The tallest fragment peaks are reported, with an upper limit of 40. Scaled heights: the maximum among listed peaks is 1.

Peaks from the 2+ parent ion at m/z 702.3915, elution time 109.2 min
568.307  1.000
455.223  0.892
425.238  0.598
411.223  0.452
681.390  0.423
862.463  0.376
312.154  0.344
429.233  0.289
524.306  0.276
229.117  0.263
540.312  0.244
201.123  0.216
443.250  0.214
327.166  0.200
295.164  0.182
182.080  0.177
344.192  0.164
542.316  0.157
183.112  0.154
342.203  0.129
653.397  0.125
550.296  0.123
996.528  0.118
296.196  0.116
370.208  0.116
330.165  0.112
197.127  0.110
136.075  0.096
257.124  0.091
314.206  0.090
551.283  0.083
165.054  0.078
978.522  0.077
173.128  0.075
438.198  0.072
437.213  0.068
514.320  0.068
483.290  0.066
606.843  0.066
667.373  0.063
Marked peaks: y1 = 182.08; y2 = 295.16; y8 = 862.46; b2 = 229.12; b3 = 342.20; b4 = 443.25; b5 = 542.32; b10 = 996.53; b4-18 = 425.24; b5-18 = 524.31; b10-18 = 978.52; a2 = 201.12; a3 = 314.21; a5 = 514.32; int. GAQ = 257.12; int. DIT-18 = 312.15; int. PTGA = 327.17; int. DIT = 330.17; int. GAQI = 370.21; int. DITV = 429.23; int. PTGAQ = 455.22; int. PTGAQI = 568.31; immonium Y = 136.08
Best candidate: IDITVPTGAQIIY
How sure: firm
Competing matches: none found
PTMs: none
Molecular formula: C65H106N14O20
Matched intensity: 71%
Neutral mass: 1402.768 Da
Termini: one end was not made by the enzyme
Order taken from the database: I1-D2, P6-Q10

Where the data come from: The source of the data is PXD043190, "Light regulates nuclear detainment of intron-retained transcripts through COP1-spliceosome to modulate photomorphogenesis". The specimen is from Arabidopsis thaliana. Sample conditions: genotype: DCS2 overexpression (YFP tag); treatment: immunoprecipitation bait DCS2 (YFP tag). Enzymatic digestion was performed using trypsin. These are HCD spectra acquired on Orbitrap Fusion.